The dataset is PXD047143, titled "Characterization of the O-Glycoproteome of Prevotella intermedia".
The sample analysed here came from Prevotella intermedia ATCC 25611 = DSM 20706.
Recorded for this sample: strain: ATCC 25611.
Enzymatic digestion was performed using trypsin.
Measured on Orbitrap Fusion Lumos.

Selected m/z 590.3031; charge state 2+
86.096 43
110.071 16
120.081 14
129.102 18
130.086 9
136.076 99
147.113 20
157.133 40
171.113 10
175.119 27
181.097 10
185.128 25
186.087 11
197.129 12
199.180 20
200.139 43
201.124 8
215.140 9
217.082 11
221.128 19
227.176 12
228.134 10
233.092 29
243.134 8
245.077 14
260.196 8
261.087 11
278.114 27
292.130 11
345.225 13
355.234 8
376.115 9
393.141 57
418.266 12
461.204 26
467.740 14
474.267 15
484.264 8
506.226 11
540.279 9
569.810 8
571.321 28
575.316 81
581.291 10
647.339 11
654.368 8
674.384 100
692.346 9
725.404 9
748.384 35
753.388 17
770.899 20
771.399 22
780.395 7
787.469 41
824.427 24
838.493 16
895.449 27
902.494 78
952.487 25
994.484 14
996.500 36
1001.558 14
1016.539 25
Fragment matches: 175.119 y1 +R | 345.225 y3 +AV | 474.267 y4 +E | 575.316 y5 +T | 674.384 y6 +V | 787.469 y7 +L | 902.494 y8 +D | 1016.539 y9 +N | 278.114 b2 +YN | 393.141 b3 +D | 506.226 b4 +L | 261.087 b2-NH3 | 376.115 b3-NH3 | 171.113 AV internal | 201.124 VT internal | 86.096 imm L/I | 136.076 imm Y
Call: YNDLVTEAVR [0.99]
Modifications: none | Monoisotopic mass: 1178.5932 Da | Mass error: -1.3 ppm | Explained intensity: 45% | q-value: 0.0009 | Neutral mass: 1178.592 Da | Specificity: one end was not made by the enzyme | Stretches of unproven order: A8-V9